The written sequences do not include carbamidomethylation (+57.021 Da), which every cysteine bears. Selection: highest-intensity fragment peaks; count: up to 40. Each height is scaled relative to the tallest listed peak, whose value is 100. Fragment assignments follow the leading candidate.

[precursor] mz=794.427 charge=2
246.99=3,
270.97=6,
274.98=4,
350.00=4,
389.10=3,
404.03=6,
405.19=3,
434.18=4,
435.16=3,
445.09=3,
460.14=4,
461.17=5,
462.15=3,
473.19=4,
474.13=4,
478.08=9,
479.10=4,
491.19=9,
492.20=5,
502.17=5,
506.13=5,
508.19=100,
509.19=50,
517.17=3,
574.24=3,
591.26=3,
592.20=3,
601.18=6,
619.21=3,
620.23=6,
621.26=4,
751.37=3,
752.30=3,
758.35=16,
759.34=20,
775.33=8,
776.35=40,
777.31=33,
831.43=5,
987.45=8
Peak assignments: 274.98 = y2 +KK, 461.17 = y4 +AD, 574.24 = y5 +I, 831.43 = y8 +GEA, 987.45 = y10 +GV, 601.18 = b5
Match: (fo)-ITLNMGVGEAIADKK - 0.35
Observed mass: 1586.839 Da

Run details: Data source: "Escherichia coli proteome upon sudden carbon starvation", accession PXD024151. The biological material was derived from Escherichia coli. Experimental condition: material: cells. enzyme=trypsin. For these measurements the instrument was LTQ Orbitrap Elite and fragmentation was done by CID. Low-resolution MS/MS; allow 0.5 m/z on fragment masses.